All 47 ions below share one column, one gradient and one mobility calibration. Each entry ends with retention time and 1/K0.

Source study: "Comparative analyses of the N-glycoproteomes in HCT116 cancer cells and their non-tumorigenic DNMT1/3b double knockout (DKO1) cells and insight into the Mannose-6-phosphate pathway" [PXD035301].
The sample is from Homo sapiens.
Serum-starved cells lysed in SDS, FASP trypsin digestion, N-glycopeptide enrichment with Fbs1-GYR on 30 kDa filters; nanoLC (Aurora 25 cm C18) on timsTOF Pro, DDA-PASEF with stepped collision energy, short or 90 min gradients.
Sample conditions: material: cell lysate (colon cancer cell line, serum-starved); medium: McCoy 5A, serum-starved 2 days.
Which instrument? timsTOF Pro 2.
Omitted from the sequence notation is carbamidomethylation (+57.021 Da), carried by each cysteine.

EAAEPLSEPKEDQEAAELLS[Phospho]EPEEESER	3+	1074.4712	34.1	1.056
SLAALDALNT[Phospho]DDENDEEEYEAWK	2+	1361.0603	43.9	1.297
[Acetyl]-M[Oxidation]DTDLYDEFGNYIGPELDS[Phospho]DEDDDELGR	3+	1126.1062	51.7	1.088
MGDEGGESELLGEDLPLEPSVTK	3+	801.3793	42.2	0.937
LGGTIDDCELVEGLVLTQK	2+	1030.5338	44.7	1.191
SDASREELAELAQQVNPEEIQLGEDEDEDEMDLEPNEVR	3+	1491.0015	45.8	1.220
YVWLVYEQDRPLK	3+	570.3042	33.3	0.825
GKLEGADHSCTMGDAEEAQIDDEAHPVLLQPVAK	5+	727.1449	29.6	0.961
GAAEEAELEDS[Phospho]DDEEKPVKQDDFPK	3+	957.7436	23.3	1.035
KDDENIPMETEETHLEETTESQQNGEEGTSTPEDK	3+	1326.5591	25.7	1.117
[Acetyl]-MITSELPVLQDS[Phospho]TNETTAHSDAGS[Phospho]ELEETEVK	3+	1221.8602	51.1	1.134
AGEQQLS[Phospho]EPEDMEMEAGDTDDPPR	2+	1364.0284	31.8	1.296
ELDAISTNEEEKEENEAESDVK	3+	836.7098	24.0	0.975
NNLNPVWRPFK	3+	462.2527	26.9	0.789
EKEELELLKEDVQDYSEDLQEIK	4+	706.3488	43.5	0.920
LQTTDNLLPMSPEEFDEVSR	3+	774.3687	43.3	0.902
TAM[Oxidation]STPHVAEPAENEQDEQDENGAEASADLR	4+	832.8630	20.7	0.940
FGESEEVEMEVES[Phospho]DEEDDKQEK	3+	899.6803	26.7	0.972
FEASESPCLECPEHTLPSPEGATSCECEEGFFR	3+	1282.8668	37.2	1.130
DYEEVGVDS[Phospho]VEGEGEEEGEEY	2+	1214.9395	37.9	1.206
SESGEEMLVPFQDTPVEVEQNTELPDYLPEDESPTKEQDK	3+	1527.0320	46.8	1.227
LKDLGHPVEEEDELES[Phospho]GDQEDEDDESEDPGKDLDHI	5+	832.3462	31.5	0.960
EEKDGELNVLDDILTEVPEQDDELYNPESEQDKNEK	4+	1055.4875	48.2	0.957
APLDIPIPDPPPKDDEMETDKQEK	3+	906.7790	31.3	0.931
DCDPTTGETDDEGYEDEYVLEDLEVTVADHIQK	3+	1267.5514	50.1	1.121
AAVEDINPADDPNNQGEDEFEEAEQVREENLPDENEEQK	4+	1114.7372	34.3	1.085
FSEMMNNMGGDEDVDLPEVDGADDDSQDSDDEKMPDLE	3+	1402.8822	44.1	1.180
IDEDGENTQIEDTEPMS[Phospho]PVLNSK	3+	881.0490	34.5	0.988
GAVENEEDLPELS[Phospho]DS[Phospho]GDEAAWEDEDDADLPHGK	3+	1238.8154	40.9	1.101
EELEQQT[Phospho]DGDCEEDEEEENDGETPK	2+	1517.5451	19.9	1.347
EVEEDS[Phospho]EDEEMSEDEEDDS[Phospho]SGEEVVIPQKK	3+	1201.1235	30.1	1.070
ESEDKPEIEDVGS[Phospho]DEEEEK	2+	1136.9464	19.7	1.224
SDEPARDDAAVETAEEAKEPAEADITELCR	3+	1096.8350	30.4	1.093
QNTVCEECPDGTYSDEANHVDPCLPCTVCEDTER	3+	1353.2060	29.8	1.136
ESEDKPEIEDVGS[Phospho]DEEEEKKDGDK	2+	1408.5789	14.6	1.311
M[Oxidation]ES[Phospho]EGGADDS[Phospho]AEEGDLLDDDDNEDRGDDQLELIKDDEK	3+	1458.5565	38.1	1.170
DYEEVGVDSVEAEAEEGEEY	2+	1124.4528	40.5	1.187
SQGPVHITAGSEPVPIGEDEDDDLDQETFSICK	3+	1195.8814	38.5	1.114
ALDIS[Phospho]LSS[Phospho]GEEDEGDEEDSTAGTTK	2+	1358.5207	37.0	1.300
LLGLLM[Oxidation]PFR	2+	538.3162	42.2	0.863
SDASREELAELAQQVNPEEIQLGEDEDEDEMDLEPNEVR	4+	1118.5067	45.8	1.010
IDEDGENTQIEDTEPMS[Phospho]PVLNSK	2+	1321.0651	34.5	1.298
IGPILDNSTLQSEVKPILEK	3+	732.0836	39.6	0.995
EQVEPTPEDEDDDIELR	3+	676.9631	27.5	0.858
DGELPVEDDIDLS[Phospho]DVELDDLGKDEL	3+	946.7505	51.3	0.995
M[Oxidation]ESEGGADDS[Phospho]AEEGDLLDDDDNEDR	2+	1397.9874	28.2	1.278
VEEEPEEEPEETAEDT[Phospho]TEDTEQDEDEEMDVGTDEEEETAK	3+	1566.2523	32.4	1.205